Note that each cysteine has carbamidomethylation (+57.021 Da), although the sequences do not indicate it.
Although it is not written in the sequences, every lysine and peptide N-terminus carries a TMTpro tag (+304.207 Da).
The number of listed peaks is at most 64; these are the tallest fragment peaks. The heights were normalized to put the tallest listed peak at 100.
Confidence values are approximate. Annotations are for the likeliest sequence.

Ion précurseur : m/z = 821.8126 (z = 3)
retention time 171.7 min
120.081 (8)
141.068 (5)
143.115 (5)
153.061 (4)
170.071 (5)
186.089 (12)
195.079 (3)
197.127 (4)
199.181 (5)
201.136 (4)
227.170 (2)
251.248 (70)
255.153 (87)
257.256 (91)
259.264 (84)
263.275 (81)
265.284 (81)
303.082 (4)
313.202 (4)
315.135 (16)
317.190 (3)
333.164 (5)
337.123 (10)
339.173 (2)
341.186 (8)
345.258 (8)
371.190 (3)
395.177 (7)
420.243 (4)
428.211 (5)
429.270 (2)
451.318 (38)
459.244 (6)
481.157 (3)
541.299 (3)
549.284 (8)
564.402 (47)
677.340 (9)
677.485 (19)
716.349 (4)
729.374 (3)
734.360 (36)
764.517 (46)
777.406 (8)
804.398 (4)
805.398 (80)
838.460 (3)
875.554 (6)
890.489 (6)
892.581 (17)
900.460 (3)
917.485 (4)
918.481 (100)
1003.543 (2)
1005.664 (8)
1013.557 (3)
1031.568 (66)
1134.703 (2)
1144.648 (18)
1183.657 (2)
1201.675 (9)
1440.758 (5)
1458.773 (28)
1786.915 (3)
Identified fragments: y1 +K (451.318) | y2 +L (564.402) | y3 +L (677.485) | y4 +S (764.517) | y5 +Q (892.581) | y6 +L (1005.664) | y7 +E (1134.703) | b1 +D (420.243) | b2 +E (549.284) | b3 +Q (677.340) | b4 +G (734.360) | b5 +A (805.398) | b6 +L (918.481) | b7 +L (1031.568) | b8 +L (1144.648) | b9 +G (1201.675) | b11 +QE (1458.773) | y5-NH3 (875.554) | b4-H2O (716.349) | b7-H2O (1013.557) | b9-H2O (1183.657) | b11-H2O (1440.758) | a5 (777.406) | a6 (890.489) | int QEL (371.190) | int LGQE (428.211)
Putative peptide: DEQGALLLGQELQSLLK (confidence 99%)
PTMs: only the fixed ones
Theoretical neutral mass: 2462.4241 Da
Error: -3.3 ppm
Intensity explained: 47%
Bond coverage: 16 of 16
Precursor neutral mass: 2462.416 Da
Order not shown by the fragments: none

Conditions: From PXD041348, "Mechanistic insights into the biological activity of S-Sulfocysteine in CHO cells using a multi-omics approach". The specimen is from Cricetulus griseus. The sample: run type: fraction series; strain: CHO-K1 GS; material: cells; extract: tryptic peptides, high pH reversed-phase fraction; fraction: fraction 3. enzyme=trypsin. What were the spectra measured on? timsTOF Pro.